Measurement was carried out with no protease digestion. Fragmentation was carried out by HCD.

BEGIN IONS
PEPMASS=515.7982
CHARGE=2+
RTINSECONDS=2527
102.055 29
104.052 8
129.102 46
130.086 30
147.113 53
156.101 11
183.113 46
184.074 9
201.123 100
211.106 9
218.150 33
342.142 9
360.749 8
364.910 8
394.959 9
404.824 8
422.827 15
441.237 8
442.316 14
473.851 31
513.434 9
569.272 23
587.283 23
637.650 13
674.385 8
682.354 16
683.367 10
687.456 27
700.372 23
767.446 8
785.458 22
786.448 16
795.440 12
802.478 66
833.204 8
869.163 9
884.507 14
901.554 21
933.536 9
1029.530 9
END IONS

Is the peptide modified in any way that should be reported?
None.

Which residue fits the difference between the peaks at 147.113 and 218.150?
The gap is 71.037, which matches alanine (A), residue mass 71.037.

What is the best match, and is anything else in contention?
EVDSRLIAK
Assignment confidence: 0.99

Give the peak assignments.
a2 = 201.12, y7 = 802.48, y1 = 147.11, y1-H2O = 129.10, y2 = 218.15, y1-NH3 = 130.09, a1 = 102.06, y6 = 687.46, b5 = 587.28, b5-H2O = 569.27, b6 = 700.37, y7-NH3 = 785.46, y8 = 901.55, b6-H2O = 682.35, y8-NH3 = 884.51, b7-H2O = 795.44, b2-H2O = 211.11

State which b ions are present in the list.
b5 and b6.

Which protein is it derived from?
WD repeat- and FYVE domain-containing protein 4 (WDFY4, Q6ZS81), residues 1309 to 1317.

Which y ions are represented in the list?
y1, y2, y6, y7 and y8.